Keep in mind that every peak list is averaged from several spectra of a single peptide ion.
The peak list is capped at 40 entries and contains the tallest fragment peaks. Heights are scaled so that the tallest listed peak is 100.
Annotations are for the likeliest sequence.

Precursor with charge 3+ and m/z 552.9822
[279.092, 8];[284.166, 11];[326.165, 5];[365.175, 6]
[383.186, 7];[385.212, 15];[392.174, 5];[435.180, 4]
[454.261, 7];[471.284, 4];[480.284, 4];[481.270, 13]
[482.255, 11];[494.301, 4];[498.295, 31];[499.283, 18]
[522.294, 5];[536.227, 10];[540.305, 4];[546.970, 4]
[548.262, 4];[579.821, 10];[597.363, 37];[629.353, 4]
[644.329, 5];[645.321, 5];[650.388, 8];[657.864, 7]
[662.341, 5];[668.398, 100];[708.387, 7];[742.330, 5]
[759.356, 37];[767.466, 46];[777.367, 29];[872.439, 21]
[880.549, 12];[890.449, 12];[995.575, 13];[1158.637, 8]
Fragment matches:
284.166 → y2
385.212 → y3
498.295 → y4
597.363 → y5
668.398 → y6
767.466 → y7
880.549 → y8
995.575 → y9
1158.637 → y10
579.821 → y10++
629.353 → y11++
657.864 → y12++
708.387 → y13++
499.283 → b5
662.341 → b6
777.367 → b7
890.449 → b8
480.284 → y4-H2O
650.388 → y6-H2O
326.165 → b3-NH3
383.186 → b4-NH3
481.270 → b5-H2O
482.255 → b5-NH3
644.329 → b6-H2O
645.321 → b6-NH3
759.356 → b7-H2O
872.439 → b8-H2O
471.284 → a5
546.970 → prec-H2O+++
279.092 → int YD
392.174 → int YDL
435.180 → int GVYD
Proposed peptide: QLTGVYDLVAVLTHK 0.99
Elemental formula: C76H125N19O22
Calculated mass: 1655.9247 Da
Share of listed intensity explained: 92%
Bond coverage: 12 of 14
Residues the ladder does not order: Q1-L2, H14-K15

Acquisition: Derived from Zea mays. Fragmentation method: CID.